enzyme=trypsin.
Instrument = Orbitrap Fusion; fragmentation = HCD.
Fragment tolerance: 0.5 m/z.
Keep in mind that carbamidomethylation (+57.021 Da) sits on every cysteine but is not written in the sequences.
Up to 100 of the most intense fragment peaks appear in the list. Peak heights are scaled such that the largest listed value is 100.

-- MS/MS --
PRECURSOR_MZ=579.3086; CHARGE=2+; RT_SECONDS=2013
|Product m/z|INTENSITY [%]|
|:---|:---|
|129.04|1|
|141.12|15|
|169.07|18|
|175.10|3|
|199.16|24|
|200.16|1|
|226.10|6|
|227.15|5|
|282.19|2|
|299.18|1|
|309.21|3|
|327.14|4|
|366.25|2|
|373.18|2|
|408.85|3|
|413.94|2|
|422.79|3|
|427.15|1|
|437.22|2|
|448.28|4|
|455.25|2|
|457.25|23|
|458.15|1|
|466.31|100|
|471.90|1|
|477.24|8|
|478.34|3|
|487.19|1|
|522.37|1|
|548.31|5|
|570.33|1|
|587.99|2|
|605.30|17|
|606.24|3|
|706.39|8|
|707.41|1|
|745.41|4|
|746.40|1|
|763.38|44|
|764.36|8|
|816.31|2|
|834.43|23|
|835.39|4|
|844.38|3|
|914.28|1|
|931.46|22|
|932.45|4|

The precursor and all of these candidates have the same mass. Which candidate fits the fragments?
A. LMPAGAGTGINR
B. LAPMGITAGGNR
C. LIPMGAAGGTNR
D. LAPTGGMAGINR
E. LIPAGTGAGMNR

The answer is E. The b and y ion matches total 8 for A, 6 for B, 7 for C, 4 for D and 11 for E.

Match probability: 99%
Peak identities:
466.31	y10^2
763.38	y8
199.16	a2
834.43	y9
457.25	y10-18^2
931.46	y10
605.30	y6
706.39	y7
764.36	y8 iso1
477.24	y4
548.31	y5
227.15	b2
835.39	y9 iso1
932.45	y10 iso1
745.41	y8-18
175.10	y1
478.34	y4 iso1
408.85	y9-18^2
606.24	y6 iso1
373.18	y8-18^2
707.41	y7 iso1